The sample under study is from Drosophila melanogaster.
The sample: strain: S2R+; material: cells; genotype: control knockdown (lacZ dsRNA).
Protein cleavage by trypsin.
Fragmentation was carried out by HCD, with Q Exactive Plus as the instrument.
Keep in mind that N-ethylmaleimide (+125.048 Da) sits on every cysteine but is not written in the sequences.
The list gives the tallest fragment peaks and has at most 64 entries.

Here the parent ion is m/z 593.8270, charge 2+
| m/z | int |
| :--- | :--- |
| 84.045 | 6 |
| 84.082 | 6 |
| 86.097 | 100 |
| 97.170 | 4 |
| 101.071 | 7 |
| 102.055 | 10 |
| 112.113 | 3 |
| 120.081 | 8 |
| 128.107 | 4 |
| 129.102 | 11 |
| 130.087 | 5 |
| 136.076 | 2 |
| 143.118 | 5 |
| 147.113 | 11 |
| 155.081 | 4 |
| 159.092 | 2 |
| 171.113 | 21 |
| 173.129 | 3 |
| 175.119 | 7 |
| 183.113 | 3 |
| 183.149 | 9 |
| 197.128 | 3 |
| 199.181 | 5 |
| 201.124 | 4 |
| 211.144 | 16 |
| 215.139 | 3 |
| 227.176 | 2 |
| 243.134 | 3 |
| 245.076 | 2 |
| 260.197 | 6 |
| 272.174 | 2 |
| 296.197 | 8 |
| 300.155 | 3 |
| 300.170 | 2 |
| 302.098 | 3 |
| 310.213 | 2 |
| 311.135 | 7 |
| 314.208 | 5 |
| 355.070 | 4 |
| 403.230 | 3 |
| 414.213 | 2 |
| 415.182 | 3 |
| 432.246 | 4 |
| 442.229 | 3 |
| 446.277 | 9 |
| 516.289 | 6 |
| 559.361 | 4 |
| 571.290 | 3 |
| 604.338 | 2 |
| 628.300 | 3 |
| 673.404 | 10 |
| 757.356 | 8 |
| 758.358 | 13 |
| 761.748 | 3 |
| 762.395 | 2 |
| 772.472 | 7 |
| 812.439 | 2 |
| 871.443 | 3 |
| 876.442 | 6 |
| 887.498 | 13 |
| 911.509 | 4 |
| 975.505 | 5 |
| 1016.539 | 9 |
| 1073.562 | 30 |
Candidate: LGEDVNLWIK, almost certain
Mods: none
Calculated monoisotopic mass: 1185.6394 Da
Intensity explained: 61%
Backbone bonds with an ion: 9 of 9
Protein match: Dynein heavy chain, cytoplasmic (Dhc64C, P37276)
Location: 1062-1071
Assigned peaks:
ion	m/z
y1	147.113
y2	260.197
y3	446.277
y4	559.361
y5	673.404
y6	772.472
y7	887.498
y8	1016.539
y9	1073.562
b2	171.113
b3	300.155
b4	415.182
b6	628.300
y1-H2O	129.102
y1-NH3	130.087
a2	143.118
internal ED	245.076
internal LW-CO	272.174
internal LW	300.170
internal GED	302.098
internal NLW	414.213
internal DVNL	442.229
imm(E-H2O)	84.045
imm(K-NH3)	84.082
imm(L/I)	86.097
imm(E)	102.055
imm(W)	159.092